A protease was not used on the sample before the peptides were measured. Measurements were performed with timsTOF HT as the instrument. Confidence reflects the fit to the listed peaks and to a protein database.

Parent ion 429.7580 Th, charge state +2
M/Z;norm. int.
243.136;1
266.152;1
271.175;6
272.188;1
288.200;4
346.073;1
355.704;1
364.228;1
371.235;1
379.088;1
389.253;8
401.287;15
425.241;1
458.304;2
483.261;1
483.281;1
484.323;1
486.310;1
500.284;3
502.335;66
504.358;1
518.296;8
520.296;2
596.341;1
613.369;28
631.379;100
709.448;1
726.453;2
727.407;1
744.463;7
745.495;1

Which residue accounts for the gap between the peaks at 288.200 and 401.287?
Gap: 113.087 | Match: leucine or isoleucine (L/I) | Residue mass: 113.084

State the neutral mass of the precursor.
Evaluating 2 × (m/z − 1.00728) gives 857.501 Da.

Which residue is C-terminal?
It is leucine or isoleucine (L/I).

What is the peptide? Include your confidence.
GGLETLRL
Assignment confidence: near certain
Runners-up: none found

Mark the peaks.
y2-NH3: 271.175
y2: 288.200
y3: 401.287
y4-H2O: 484.323
internal ETLR: 500.284
y4: 502.335
y5-H2O: 613.369
y5: 631.379
y6-H2O: 726.453
b7: 727.407
y6: 744.463

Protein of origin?
Electron transfer flavoprotein subunit beta (Etfb, Q9DCW4), residues 168 to 175 (not unique: other genes encoding it, 1).